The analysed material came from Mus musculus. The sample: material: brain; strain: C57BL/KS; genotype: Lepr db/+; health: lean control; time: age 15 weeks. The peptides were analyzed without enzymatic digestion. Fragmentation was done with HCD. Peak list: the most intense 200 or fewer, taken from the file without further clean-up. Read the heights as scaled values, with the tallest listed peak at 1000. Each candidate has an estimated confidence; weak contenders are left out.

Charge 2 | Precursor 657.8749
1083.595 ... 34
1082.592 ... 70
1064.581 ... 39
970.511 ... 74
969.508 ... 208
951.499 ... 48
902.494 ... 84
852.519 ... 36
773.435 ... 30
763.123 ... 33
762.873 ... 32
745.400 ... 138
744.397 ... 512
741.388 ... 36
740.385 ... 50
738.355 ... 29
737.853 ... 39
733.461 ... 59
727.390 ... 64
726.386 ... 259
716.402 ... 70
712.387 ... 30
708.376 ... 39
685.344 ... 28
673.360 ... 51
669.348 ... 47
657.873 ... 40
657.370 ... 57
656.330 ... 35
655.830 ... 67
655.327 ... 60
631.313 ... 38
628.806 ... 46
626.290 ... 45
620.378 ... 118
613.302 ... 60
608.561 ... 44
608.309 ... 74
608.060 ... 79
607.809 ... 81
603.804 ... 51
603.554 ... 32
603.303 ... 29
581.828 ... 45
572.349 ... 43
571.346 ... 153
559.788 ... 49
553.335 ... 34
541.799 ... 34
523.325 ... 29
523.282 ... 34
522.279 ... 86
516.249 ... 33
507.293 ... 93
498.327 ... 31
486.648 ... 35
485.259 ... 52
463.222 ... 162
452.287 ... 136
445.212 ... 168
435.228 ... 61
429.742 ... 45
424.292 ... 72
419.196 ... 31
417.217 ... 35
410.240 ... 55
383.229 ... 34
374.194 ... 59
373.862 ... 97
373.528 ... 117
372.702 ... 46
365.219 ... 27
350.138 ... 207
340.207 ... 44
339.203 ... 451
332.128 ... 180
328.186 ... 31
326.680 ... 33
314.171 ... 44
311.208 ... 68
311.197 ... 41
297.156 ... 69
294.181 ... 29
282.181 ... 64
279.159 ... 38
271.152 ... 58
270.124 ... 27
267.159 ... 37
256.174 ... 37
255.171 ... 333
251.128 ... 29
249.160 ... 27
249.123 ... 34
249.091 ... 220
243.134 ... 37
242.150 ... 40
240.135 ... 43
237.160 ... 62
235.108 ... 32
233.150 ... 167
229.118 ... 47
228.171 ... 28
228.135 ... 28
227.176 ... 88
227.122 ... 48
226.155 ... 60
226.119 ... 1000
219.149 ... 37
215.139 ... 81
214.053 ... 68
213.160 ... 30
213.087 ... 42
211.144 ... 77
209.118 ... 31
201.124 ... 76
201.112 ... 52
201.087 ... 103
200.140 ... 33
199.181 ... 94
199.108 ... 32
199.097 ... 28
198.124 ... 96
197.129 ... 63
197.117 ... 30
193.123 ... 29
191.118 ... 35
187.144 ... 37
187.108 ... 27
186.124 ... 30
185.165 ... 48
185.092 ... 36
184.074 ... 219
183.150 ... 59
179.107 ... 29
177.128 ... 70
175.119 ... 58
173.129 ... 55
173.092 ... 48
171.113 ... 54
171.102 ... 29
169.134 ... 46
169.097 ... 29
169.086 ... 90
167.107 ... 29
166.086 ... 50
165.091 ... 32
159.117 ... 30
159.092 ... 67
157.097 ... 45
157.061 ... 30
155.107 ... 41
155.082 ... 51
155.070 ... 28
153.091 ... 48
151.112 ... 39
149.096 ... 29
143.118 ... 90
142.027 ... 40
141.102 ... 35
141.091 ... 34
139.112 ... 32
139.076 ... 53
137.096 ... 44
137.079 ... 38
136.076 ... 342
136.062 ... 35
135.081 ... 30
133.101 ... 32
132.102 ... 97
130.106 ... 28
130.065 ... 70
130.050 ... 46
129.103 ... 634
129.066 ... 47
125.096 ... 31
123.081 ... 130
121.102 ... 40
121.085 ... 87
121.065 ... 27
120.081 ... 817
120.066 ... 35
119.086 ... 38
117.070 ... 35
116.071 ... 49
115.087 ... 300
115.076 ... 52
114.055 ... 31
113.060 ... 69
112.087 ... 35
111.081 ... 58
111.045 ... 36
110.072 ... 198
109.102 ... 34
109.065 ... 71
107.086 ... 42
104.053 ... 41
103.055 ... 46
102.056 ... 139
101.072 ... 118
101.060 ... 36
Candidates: {"TM(ox)TLPLAPQLIT": "very strong"}
Formula: C59H103N13O18S; Backbone bonds with an ion: 8 of 11; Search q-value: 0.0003; Organism: Mus musculus; Precursor neutral mass: 1313.735 Da; Order taken from the database: T1-M2, P5-L6, P8-Q9
Assignments:
744.397  b7+
339.203  int PQL
726.386  b7-H2O+
249.091  b2+
969.508  b9+
350.138  b3+
332.128  b3-H2O+
445.212  b4-H2O+
233.150  y2+
463.222  b4+
571.346  y5+
102.056  y1-H2O+
745.400  b7+ iso1
452.287  int PQLI
101.072  imm(Q)
620.378  int PLAPQL
507.293  int PLAPQ
215.139  y2-H2O+
970.511  b9+ iso1
1082.592  b10+
716.402  a7+
297.156  int APQ
282.181  int PLA
727.390  b7-H2O+ iso1
435.228  a4+
410.240  int LAPQ
673.360  b6+
951.499  b9-H2O+
340.207  int PQL iso1
572.349  y5+ iso1
104.053  imm(M)
657.873  p++
1064.581  b10-H2O+
852.519  y8+
185.092  b2-CH4SO+
120.066  y1+
1083.595  b10+ iso1
553.335  y5-H2O+